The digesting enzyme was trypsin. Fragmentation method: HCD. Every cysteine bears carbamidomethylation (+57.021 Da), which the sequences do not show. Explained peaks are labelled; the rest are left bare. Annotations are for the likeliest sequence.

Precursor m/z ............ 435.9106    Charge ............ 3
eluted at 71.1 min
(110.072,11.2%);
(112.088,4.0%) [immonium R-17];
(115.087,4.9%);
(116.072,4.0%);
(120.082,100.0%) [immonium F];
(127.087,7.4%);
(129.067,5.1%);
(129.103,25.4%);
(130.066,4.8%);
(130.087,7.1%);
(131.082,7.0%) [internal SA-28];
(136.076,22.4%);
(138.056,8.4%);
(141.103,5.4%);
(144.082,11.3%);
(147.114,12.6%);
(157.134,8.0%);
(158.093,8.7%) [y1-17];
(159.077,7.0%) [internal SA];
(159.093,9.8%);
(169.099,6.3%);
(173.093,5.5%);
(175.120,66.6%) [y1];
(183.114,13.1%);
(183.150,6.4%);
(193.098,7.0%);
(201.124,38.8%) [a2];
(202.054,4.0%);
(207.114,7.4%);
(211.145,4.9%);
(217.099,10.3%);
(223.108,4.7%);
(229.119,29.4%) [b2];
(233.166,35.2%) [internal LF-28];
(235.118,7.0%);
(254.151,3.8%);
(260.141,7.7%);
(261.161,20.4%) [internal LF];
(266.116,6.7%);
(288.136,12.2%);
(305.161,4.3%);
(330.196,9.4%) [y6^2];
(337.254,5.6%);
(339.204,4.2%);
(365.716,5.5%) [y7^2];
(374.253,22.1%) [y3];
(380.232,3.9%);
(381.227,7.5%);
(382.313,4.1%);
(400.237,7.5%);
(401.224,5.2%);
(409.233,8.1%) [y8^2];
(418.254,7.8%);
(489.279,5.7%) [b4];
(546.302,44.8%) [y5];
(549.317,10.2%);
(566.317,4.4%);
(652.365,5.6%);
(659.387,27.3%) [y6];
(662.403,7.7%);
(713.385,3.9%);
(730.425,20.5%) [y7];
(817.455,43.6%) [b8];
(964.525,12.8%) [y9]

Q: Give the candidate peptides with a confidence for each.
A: LDLFSALGDAKR
ID confidence: 0.99

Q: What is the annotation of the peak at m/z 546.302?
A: What appears at m/z 546.302 is y5, namely the last 5 residues (GDAKR), charge 1+.

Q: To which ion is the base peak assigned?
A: Ion immonium F is the peak at m/z 120.082: the immonium ion of phenylalanine.

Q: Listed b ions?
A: b2, b4 and b8.